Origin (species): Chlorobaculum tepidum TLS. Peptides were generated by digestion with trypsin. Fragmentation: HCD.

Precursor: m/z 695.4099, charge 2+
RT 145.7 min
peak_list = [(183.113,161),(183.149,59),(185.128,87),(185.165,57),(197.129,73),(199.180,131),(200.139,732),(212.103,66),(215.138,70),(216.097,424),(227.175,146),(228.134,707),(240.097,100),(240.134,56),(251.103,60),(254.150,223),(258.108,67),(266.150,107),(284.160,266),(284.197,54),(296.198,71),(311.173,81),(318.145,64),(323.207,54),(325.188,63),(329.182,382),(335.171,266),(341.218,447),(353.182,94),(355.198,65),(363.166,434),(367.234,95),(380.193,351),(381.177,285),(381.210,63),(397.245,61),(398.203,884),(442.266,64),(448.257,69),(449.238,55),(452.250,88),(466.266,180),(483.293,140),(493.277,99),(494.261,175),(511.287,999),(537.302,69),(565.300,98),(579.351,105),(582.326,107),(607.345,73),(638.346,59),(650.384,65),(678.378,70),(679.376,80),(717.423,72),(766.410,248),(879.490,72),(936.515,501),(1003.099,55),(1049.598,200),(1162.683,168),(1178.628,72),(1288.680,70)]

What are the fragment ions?
y3	381.21
y4	452.25
y7	679.38
y8	766.41
y9	879.49
y10	936.52
y11	1049.60
y12	1162.68
b2	228.13
b3	341.22
b3-H2O	323.21
a2	200.14
LLG internal	284.20

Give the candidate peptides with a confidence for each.
NILLGISGGIAAYK, probability 99%

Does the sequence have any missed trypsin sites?
Missed sites: 0.

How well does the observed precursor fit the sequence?
The calculated m/z equals 695.4087; accordingly, the error equals +1.8 ppm.

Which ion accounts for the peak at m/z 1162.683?
The m/z 1162.683 peak is y12, meaning the last 12 residues (LLGISGGIAAYK), charge 1+.